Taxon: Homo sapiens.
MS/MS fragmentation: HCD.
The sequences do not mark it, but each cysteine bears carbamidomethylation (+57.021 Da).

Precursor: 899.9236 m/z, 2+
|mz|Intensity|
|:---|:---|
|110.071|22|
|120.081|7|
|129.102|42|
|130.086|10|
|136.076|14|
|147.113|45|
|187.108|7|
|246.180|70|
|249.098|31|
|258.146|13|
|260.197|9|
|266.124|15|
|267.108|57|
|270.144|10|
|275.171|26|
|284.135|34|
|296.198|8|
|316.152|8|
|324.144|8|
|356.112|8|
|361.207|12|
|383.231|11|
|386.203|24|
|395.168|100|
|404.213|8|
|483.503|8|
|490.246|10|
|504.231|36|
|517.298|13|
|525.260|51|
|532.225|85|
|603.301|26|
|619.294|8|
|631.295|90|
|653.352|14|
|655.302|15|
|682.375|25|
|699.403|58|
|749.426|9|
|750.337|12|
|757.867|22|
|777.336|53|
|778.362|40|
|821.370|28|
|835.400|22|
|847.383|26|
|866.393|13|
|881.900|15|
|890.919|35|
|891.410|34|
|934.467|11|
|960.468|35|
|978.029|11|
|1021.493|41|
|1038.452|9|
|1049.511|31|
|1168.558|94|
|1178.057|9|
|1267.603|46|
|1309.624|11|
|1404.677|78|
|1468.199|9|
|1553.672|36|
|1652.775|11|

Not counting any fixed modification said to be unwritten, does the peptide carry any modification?
Yes, modified as follows: acetylation on the N-terminus.

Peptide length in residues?
15 amino acid residues.

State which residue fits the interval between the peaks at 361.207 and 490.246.
gap=129.039; residue=glutamate (E); residue mass=129.043

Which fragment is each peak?
110.07 (imm H), 120.08 (imm F), 129.10 (y(1)-H2O), 130.09 (y(1)-NH3), 147.11 (y(1)), 246.18 (y(2)), 249.10 (b(2)-H2O), 266.12 (int(HQ)), 267.11 (b(2)), 361.21 (y(3)), 395.17 (b(3)), 490.25 (y(4)), 504.23 (a(4)), 525.26 (b(9)++), 532.23 (b(4)), 603.30 (a(5)), 619.29 (y(5)), 631.30 (b(5)), 655.30 (b(11)++), 750.34 (y(6)), 757.87 (y(13)-H2O++), 777.34 (b(13)++), 778.36 (b(6)), 821.37 (y(7)), 835.40 (y(14)++), 847.38 (b(7)-H2O), 890.92 (prec-H2O++), 891.41 (prec-NH3++), 934.47 (y(8)), 960.47 (b(8)-H2O), 1021.49 (y(9)), 1049.51 (b(9)), 1168.56 (y(10)), 1267.60 (y(11)), 1404.68 (y(12)), 1553.67 (b(13)), 1652.78 (y(14)-NH3)

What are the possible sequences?
[+42.0106]-SHQHVFSLAMEEDVK
Estimated probability: 99%
Also possible: none

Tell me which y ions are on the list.
y1, y2, y3, y4, y5, y6, y7, y8, y9, y10, y11, y12 and y14.